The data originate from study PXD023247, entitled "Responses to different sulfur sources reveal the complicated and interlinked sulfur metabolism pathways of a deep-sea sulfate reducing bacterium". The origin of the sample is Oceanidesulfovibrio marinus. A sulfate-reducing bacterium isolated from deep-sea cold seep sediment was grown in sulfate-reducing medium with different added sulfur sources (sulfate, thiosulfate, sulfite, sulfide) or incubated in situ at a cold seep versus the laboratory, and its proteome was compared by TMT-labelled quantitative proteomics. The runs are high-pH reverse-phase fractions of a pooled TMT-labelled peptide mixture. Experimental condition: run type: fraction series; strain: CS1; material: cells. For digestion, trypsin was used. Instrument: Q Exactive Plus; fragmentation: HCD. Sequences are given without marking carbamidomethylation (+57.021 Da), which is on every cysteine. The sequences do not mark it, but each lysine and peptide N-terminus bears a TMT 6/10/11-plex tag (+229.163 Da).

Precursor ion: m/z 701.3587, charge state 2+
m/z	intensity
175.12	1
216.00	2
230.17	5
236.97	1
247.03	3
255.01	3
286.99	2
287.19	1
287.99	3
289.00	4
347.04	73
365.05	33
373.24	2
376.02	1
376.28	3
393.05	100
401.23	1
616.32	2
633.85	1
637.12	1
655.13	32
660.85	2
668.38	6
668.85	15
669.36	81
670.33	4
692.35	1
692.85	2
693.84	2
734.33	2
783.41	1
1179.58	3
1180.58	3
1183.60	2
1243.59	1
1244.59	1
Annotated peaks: 376.28 y1 | 668.38 y3 | 783.41 y4 | 287.19 b1 | 401.23 b2 | 734.33 b5 | 670.33 b5-CH4SO | 373.24 a2 | 669.36 parent-CH4SO++ | 692.35 parent-H2O++ | 692.85 parent-NH3++ | 230.17 cleaved tag
Leading candidate: GNAM(ox)DYEK [good, 90%]
Modifications: oxidation on M4 | Molecular formula: C54[13C]8H98N12[15N]2O20S | Monoisotopic mass: 1400.7012 Da | Error: +1.2 ppm | Explained intensity: 27% | Backbone bonds with an ion: 5 of 7 | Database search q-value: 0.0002 | From protein: Choline dehydrogenase (betA, A0ABX6NM91) | Location: 101-108 | Protein's organism: Oceanidesulfovibrio marinus | Precursor neutral mass: 1400.703 Da | Order not shown by the fragments: A3-M4, Y6-E7